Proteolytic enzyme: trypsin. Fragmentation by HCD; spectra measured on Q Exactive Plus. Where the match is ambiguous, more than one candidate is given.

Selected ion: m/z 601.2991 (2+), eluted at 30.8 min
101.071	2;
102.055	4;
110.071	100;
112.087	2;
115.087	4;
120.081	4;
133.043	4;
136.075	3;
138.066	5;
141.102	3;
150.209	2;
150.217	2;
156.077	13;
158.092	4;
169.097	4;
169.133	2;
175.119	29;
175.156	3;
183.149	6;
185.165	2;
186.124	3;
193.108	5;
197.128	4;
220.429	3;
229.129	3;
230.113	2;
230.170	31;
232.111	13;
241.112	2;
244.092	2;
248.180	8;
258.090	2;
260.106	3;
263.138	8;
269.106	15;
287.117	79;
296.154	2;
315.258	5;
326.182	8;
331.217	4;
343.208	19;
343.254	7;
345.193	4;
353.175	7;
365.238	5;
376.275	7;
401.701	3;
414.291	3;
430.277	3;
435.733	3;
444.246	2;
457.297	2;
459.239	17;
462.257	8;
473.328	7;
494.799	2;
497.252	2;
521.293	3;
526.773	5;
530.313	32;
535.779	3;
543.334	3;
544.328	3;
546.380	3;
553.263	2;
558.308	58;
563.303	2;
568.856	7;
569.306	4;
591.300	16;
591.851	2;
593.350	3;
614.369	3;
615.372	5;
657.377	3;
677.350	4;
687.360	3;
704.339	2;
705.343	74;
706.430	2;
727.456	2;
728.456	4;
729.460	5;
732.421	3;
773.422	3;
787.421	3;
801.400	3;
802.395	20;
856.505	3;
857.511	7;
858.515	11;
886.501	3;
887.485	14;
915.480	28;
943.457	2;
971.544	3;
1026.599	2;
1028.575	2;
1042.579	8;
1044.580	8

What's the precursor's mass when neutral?
In daltons, 1200.584, from (m/z − 1.00728) × 2.

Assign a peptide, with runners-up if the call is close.
(+229.16)-TMENPIHM
Confidence in the match: 99%

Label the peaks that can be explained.
102.055 = imm(E), 110.071 = imm(H), 230.170 = tag ion, 269.106 = y2-18, 287.117 = y2, 331.217 = b1, 444.246 = b2-18, 462.257 = b2, 497.252 = y4, 526.773 = b7(2+), 563.303 = a3, 591.300 = b3, 677.350 = a4, 705.343 = b4, 802.395 = b5, 887.485 = a6, 915.480 = b6

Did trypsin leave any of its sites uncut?
Count: 0.